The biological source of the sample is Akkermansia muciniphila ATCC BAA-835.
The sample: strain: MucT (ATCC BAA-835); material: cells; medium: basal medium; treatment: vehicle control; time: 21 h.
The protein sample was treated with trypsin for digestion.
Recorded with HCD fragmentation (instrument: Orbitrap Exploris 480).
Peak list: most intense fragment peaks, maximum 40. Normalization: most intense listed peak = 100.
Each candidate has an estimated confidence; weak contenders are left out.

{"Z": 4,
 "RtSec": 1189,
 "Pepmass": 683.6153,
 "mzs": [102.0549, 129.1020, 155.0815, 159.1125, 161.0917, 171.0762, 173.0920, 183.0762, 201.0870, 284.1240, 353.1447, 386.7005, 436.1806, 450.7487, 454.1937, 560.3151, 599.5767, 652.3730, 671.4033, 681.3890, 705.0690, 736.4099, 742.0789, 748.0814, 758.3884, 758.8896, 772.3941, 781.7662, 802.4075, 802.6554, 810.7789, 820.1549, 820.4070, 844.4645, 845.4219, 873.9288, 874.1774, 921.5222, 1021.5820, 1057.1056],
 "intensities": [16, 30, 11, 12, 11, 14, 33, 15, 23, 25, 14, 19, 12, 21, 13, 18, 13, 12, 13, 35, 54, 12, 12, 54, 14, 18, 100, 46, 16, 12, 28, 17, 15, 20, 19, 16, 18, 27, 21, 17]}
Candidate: EATSTEASINIARPYVKKPDTVANR
Confidence: near certain
Elemental formula: C117H195N35O40
Calculated monoisotopic mass: 2730.4301 Da
Precursor mass error: +0.7 ppm
Intensity explained: 67%
Protein match: Peptidase M16 domain protein (Amuc_0576, B2UPD6)
Organism: Akkermansia muciniphila
Stretches of unproven order: E1-A2, N10-K17, P19-D20, V22-R25
Labelled peaks: y5 = 560.3151, y7 +PD = 772.3941, y7++ = 386.7005, y8++ +K = 450.7487, y16++ = 921.5222, y17+++ +I = 652.3730, y18++ +S = 1021.5820, y18+++ = 681.3890, y19++ +A = 1057.1056, y19+++ = 705.0690, y20+++ +E = 748.0814, y21+++ +T = 781.7662, y22+++ +S = 810.7789, y23+++ +T = 844.4645, b2 +EA = 201.0870, b21+++ = 758.3884, b2-H2O = 183.0762, b3-H2O = 284.1240, a1 = 102.0549, a2 = 173.0920